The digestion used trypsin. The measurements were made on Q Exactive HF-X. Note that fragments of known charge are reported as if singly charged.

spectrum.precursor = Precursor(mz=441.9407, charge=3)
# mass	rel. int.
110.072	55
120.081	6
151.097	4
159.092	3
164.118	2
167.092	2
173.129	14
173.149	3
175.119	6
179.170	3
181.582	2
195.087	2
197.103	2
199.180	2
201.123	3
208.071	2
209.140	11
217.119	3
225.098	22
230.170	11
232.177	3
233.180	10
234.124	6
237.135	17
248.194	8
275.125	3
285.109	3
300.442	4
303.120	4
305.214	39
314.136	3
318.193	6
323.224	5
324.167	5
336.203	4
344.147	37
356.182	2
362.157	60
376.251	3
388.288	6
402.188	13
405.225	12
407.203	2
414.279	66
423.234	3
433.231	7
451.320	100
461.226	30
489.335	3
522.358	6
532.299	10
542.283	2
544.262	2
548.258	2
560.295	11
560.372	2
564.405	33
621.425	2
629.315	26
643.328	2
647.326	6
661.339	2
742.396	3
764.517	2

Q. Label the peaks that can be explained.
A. 451.32 [y1]; 564.41 [y2]; 764.52 [y4]; 225.10 [b2]; 362.16 [b3]; 181.58 [b3++]; 461.23 [b4]; 560.30 [b5]; 647.33 [b6]; 324.17 [b6++]; 344.15 [b3-H2O]; 542.28 [b5-H2O]; 629.32 [b6-H2O]; 742.40 [b7-H2O]; 197.10 [a2]; 433.23 [a4]; 532.30 [a5]; 173.13 [int. SL-CO]; 201.12 [int. SL]; 209.14 [int. HV-CO]; 237.14 [int. HV]; 275.13 [int. HH]; 336.20 [int. HVV]; 423.23 [int. HVVS]; 110.07 [Imm-H]; 305.21 [tag ion]

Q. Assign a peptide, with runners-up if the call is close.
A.
1. SHHVVSLLK(tmtpro) (0.99)

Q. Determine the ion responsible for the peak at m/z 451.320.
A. The peak at m/z 451.320 comes from y1, that is, the last residue (K), charge 1+.

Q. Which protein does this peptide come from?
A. Long-chain fatty acid transport protein 6 (SLC27A6, Q9Y2P4), residues 208 to 216.